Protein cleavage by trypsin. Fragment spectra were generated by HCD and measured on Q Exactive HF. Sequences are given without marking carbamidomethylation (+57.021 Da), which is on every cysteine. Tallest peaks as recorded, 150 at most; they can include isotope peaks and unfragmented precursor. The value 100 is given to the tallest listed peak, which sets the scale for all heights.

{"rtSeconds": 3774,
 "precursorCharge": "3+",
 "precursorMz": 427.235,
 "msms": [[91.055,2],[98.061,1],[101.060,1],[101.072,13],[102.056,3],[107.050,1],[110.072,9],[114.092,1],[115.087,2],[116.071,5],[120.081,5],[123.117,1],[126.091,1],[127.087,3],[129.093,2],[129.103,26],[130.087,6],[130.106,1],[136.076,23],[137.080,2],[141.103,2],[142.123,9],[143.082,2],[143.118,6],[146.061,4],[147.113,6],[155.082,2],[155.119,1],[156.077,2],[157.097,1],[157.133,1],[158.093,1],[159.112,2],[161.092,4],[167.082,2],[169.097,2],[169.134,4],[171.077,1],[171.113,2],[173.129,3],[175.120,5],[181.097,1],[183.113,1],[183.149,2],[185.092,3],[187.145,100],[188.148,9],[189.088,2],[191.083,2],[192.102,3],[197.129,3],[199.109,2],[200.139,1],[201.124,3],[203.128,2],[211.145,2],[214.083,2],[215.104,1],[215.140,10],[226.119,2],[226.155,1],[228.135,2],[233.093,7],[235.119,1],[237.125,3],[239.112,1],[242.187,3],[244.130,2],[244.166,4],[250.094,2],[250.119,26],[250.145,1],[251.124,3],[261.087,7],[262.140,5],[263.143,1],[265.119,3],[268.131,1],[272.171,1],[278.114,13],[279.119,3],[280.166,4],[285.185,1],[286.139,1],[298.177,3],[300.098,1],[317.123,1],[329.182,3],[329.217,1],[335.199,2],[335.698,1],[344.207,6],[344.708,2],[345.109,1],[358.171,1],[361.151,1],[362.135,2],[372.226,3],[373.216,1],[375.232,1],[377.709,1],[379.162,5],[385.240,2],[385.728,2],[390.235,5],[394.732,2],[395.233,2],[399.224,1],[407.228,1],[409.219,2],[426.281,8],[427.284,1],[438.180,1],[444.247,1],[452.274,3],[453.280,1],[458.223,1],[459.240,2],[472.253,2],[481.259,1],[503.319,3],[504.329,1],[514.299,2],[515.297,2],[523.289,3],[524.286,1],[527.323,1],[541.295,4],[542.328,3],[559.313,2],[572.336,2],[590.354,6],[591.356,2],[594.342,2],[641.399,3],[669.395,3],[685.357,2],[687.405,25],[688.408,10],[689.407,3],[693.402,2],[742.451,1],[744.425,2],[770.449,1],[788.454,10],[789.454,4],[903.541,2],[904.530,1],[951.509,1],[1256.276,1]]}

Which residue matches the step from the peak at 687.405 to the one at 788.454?
The spacing of 101.049 matches threonine (T), whose residue mass is 101.048.

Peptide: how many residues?
The peptide has 11 residues.

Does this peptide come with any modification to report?
The answer is no.

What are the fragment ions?
y1-H2O (129.103) | y1-NH3 (130.087) | y1-H2O isotope (130.106) | immonium Y (136.076) | immonium Y isotope (137.080) | y1 (147.113) | internal-PS-CO (157.097) | internal-PS-H2O (167.082) | internal-TP-CO (171.113) | internal-SL-CO (173.129) | internal-TP-H2O (181.097) | internal-SL-H2O (183.113) | internal-PS (185.092) | a2 (187.145) | a2 isotope (188.148) | b2-H2O (197.129) | internal-TP (199.109) | internal-IN-CO (200.139) | internal-SL (201.124) | b2 (215.140) | internal-IN (228.135) | internal-YT-CO (237.125) | internal-LK (242.187) | y2-H2O (244.130) | internal-NY-CO (250.119) | internal-NY-CO isotope (251.124) | y2 (262.140) | y2 isotope (263.143) | internal-YT (265.119) | internal-TPS-H2O (268.131) | internal-NY (278.114) | internal-NY isotope (279.119) | internal-PSL-H2O (280.166) | internal-TPS (286.139) | internal-PSL (298.177) | b3 (329.182) | internal-SLK (329.217) | y6-H2O(2+) (335.199) | y6-H2O(2+) isotope (335.698) | y6(2+) (344.207) | y6(2+) isotope (344.708) | internal-NYT-H2O (361.151) | y3-H2O (372.226) | internal-NYT (379.162) | y7-H2O(2+) (385.728) | y3 (390.235) | y7(2+) (394.732) | y7(2+) isotope (395.233) | internal-TPSL (399.224) | internal-SLKD (444.247) | y4 (503.319) | y5-H2O (572.336) | y5 (590.354) | y5 isotope (591.356) | y6-H2O (669.395) | y6 (687.405) | y6 isotope (688.408) | y6 2nd isotope (689.407) | y7-H2O (770.449) | y7 (788.454) | y7 isotope (789.454) | y8 (951.509)

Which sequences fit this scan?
{"TINYTPSLKDK": "99%"}